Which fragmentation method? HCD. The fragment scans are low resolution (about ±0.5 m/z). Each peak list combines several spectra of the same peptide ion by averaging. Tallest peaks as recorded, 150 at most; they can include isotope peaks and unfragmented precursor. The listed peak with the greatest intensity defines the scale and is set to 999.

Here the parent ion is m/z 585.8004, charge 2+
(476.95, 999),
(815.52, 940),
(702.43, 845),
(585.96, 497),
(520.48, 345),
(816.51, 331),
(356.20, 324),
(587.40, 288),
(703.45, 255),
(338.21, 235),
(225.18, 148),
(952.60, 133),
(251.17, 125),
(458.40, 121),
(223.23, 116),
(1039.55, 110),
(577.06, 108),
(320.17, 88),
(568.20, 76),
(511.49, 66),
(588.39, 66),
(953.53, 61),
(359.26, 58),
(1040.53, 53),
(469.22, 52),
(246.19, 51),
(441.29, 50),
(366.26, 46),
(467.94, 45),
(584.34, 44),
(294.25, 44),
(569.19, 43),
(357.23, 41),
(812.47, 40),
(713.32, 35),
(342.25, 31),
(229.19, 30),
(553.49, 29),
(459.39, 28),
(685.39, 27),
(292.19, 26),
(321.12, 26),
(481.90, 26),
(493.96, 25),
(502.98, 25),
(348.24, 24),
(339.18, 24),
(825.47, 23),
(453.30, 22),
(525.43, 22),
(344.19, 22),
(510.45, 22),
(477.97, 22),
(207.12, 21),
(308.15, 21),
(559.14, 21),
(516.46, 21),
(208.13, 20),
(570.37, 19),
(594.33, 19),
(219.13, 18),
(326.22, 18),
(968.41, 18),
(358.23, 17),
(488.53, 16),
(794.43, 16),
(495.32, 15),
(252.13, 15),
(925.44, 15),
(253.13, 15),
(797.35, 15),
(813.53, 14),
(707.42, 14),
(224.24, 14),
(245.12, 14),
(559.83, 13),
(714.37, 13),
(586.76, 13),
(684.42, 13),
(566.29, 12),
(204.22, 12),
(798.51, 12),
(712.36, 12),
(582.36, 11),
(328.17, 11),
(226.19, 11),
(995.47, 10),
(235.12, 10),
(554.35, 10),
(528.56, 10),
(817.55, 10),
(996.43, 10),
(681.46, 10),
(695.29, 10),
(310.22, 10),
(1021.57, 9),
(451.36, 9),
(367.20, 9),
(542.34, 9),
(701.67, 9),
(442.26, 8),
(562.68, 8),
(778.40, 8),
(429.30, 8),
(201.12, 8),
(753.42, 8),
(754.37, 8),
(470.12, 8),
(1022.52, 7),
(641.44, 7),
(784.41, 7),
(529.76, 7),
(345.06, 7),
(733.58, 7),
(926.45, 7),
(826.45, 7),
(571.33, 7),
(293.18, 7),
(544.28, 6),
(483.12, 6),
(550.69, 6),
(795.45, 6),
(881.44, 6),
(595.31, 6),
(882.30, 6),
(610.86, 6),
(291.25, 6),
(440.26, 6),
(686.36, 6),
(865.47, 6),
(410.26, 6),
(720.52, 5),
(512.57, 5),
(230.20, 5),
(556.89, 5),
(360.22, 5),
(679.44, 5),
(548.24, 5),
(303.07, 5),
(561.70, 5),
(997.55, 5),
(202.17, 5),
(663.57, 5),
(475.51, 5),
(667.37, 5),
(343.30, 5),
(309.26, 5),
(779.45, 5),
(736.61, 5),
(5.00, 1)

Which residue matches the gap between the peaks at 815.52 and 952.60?
The distance between the peaks is 137.08, which fits the residue mass of histidine (H), 137.06.

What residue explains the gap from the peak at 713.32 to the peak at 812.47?
The match is valine (V): gap 99.15, residue mass 99.07.

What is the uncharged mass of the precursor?
Computed: 1169.586 Da. Method: (m/z − 1.00728) × 2.

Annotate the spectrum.
y2 +AR (246.19) | y3 +I (359.26) | y4 +V (458.40) | y5++ +E (294.25) | y6 +D (702.43) | y7 +L (815.52) | y8 +H (952.60) | y8++ (476.95) | y9 +S (1039.55) | y9++ (520.48) | b3 +MSH (356.20) | b4 +L (469.22) | b6 +DE (713.32) | b7 +V (812.47) | y2-NH3 (229.19) | y3-NH3 (342.25) | b3-H2O (338.21) | parent-H2O++ (577.06) | b3 isotope (357.23) | y3 isotope (360.22) | y4 isotope (459.39) | b4 isotope (470.12) | y6 isotope (703.45) | b6 isotope (714.37) | b7 isotope (813.53) | y7 isotope (816.51) | y8 isotope (953.53) | y9 isotope (1040.53)

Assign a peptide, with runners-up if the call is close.
MSHLDEVIAR - secure, 99%

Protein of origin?
Uncharacterized protein YdcY (ydcY, P64455), residues 1 to 10.